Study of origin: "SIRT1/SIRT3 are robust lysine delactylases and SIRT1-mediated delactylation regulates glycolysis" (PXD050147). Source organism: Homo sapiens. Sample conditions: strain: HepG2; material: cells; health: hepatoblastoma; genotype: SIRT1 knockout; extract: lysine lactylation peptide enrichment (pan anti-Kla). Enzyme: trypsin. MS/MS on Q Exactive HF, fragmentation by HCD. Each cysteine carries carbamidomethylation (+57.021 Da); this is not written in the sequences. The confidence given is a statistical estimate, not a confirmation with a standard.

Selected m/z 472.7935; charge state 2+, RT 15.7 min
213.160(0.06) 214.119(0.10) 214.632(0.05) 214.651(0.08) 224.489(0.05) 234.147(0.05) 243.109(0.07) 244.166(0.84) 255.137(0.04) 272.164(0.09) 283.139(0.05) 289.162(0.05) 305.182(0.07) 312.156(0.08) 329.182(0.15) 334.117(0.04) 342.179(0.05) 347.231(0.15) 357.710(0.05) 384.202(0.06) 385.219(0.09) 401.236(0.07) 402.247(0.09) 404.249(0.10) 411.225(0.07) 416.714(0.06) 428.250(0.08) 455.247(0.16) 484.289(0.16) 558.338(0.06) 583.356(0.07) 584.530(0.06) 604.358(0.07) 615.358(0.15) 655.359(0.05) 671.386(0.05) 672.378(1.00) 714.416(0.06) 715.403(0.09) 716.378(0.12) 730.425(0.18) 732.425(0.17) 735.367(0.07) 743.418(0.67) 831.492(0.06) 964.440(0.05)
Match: LVQK[Lactyl]VASK
Match confidence: weak, 40%
Neutral mass: 943.572 Da
Fragment assignments: 213.160 = b2, 234.147 = y2, 305.182 = y3, 357.710 = y6-H2O(2+), 404.249 = y4, 604.358 = y5, 714.416 = y6-H2O, 715.403 = y6-NH3, 732.425 = y6, 831.492 = y7